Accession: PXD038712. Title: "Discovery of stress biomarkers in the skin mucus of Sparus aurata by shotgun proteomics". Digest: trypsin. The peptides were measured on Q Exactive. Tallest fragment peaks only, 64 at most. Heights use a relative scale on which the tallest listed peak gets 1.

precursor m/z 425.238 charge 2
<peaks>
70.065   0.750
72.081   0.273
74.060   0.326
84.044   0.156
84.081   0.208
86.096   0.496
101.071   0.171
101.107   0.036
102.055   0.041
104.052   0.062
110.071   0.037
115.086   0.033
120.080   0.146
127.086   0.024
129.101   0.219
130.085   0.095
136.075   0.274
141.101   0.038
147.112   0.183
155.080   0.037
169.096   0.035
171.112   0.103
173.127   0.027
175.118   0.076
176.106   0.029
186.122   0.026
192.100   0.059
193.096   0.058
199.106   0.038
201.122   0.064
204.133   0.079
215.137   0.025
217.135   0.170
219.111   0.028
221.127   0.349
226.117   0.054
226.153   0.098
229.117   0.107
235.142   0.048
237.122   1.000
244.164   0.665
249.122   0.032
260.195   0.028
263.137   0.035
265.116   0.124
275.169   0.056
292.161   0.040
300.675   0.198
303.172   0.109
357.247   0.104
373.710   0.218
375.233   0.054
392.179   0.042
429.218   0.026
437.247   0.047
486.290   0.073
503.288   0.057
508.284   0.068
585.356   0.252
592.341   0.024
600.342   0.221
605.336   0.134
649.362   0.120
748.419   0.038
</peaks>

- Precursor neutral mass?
  The neutral mass is 848.461 Da, from (m/z − 1.00728) × 2.

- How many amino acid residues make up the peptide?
  7 residues long.

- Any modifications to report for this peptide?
  Modifications to report: none.

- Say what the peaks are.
  y1 +K = 147.11; y2 +P = 244.16; y3 +L = 357.25; y4 +E = 486.29; y5 +V = 585.36; y6 +Y = 748.42; b2 +TY = 265.12; y1-H2O = 129.10; y1-NH3 = 130.09; y2-H2O = 226.15; a1 = 74.06; a2 = 237.12; VE-CO internal = 201.12; VE internal = 229.12; YV-CO internal = 235.14; YV internal = 263.14; YVE internal = 392.18; immonium P = 70.07; immonium V = 72.08; immonium E-H2O = 84.04; immonium K-NH3 = 84.08; immonium L/I = 86.10; immonium K = 101.11; immonium E = 102.06; immonium Y = 136.08

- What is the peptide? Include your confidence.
  TYVELPK
Confidence: very high, 99%

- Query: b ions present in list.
  b2.